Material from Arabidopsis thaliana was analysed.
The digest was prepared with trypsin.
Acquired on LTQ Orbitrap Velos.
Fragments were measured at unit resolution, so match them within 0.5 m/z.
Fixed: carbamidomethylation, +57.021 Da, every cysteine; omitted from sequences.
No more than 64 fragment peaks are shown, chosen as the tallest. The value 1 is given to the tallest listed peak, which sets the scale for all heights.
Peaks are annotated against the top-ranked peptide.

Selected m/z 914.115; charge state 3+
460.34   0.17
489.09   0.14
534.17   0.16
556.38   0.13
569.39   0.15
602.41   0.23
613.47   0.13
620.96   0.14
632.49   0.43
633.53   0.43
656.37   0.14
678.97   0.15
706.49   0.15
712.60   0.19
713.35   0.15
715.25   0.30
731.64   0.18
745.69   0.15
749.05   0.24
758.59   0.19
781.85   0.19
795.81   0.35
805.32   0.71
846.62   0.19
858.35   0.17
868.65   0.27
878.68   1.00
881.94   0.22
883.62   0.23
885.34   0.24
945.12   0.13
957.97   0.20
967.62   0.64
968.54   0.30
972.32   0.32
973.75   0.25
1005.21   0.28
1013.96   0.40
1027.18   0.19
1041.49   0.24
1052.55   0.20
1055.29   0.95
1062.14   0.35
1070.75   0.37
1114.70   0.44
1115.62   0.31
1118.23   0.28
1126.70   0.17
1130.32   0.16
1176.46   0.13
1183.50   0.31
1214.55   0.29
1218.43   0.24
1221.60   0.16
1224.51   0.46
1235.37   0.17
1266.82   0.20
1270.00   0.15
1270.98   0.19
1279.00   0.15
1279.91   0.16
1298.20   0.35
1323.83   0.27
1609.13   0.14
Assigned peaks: y5 632.49, y8 967.62, y9 1114.70, y17^2 1013.96, y19^2 1126.70, b5 602.41, b11 1323.83, b12^2 713.35, b17^2 973.75, b18^2 1055.29, b21^2 1224.51, b14-H2O^2 805.32, b15-H2O^2 878.68, y8+i 968.54, y9+i 1115.62
Peptide matches:
- [+42.0106]-ALDFILGWHLDTTTFGDYPQIM[+15.9949]K [very weak]
Observed mass: 2739.323 Da